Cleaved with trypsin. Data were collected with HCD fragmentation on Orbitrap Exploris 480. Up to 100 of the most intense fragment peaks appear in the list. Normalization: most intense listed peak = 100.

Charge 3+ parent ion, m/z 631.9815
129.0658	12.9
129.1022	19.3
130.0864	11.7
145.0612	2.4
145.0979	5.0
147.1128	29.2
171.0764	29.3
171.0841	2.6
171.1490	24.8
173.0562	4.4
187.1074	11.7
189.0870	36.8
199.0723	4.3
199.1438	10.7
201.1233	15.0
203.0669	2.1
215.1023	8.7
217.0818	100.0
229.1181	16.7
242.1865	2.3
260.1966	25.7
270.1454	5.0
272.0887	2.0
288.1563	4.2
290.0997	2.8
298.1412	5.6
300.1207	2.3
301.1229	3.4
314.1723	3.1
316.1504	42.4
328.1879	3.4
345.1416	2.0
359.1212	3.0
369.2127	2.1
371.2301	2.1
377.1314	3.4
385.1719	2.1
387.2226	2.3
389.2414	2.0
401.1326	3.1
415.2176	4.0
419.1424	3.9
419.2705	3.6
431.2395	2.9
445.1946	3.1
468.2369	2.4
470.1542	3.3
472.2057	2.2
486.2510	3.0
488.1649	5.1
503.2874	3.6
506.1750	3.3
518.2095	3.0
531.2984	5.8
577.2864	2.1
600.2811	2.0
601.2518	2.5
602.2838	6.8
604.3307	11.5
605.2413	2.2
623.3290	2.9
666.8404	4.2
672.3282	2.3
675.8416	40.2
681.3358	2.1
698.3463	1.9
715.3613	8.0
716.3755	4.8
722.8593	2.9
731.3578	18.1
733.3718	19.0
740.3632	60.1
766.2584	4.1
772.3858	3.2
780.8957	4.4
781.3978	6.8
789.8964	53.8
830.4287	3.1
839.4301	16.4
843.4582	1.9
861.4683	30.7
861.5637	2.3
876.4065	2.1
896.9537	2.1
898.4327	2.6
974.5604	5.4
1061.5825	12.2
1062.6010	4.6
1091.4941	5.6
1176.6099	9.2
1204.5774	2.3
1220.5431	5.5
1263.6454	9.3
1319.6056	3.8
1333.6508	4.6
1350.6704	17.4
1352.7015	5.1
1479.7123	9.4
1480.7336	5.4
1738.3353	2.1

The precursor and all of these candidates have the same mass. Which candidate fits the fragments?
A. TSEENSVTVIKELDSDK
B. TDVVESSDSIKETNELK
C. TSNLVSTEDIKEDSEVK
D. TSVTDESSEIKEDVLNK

B
b and y ions that find a matching peak: 4 for A, 22 for B, 4 for C and 4 for D.

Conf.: 99%
Ions assigned:
y(1)-18	129.1022
y(1)-17	130.0864
y(1)	147.1128
internal-VV-28	171.1490
internal-DV-28	187.1074
a(2)	189.0870
b(2)-18	199.0723
internal-VV	199.1438
internal-SI	201.1233
internal-SD	203.0669
internal-DV	215.1023
b(2)	217.0818
internal-VE	229.1181
y(2)-18	242.1865
y(2)	260.1966
internal-SSD-18	272.0887
a(3)	288.1563
internal-SSD	290.0997
b(3)-18	298.1412
internal-DVV	314.1723
b(3)	316.1504
internal-VVE	328.1879
internal-ETN	345.1416
y(3)-18	371.2301
internal-SSDS	377.1314
a(4)	387.2226
y(3)	389.2414
b(4)	415.2176
internal-ESSD	419.1424
y(7)^2+	431.2395
y(4)-17	486.2510
y(4)	503.2874
y(9)^2+	531.2984
y(5)	604.3307
y(12)-18^2+	666.8404
y(12)^2+	675.8416
y(6)-18	715.3613
y(13)-18^2+	731.3578
y(6)	733.3718
y(13)^2+	740.3632
y(14)-18^2+	780.8957
y(14)-18^2+ 13C	781.3978
y(14)^2+	789.8964
y(15)-18^2+	830.4287
y(15)^2+	839.4301
y(7)-18	843.4582
y(7)	861.4683
y(8)	974.5604
y(9)	1061.5825
y(10)	1176.6099
y(11)	1263.6454
y(12)-17	1333.6508
y(12)	1350.6704
y(13)	1479.7123